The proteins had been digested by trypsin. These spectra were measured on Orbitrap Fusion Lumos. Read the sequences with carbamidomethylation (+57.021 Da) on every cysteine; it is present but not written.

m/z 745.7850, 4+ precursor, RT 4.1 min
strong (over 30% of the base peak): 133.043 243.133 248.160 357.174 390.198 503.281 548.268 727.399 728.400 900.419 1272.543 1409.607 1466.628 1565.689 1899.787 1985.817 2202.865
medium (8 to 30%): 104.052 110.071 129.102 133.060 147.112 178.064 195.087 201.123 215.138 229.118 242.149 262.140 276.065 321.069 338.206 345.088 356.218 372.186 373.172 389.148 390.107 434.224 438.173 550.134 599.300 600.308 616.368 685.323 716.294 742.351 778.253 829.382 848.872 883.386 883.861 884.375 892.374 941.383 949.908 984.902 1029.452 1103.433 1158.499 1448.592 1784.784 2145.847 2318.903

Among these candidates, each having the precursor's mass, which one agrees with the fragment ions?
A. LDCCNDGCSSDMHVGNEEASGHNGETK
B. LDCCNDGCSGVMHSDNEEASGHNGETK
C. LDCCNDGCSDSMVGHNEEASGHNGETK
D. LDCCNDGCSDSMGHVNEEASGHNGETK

Choose C, LDCCNDGCSDSMVGHNEEASGHNGETK. For the b and y ions, the match counts are 20 for A, 18 for B, 23 for C and 21 for D.

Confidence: almost certain, 99%
Ion assignments: 1985.817 = y19 | 1466.628 = y14 | 133.043 = immonium C(cam) | 1565.689 = y15 | 1409.607 = y13 | 248.160 = y2 | 1272.543 = y12 | 548.268 = y5 | 2202.865 = y21 | 900.419 = y9 | 829.382 = y8 | 1448.592 = y14-H2O | 389.148 = b3 | 892.374 = y17++ | 229.118 = b2 | 742.351 = y7 | 949.908 = y18++ | 110.071 = immonium H | 129.102 = y1-H2O | 147.112 = y1 | 848.872 = y16++ | 941.383 = y18-NH3++ | 984.902 = y19-NH3++ | 685.323 = y6 | 195.087 = internal GH | 434.224 = y4 | 2145.847 = y20 | 1029.452 = y10 | 201.123 = a2 | 883.861 = y17-NH3++ | 1158.499 = y11 | 390.107 = internal CND | 550.134 = internal DCCN | 276.065 = internal DC | 883.386 = y9-NH3 | 321.069 = internal CC | 104.052 = immonium M | 778.253 = b6 | 438.173 = internal GHNE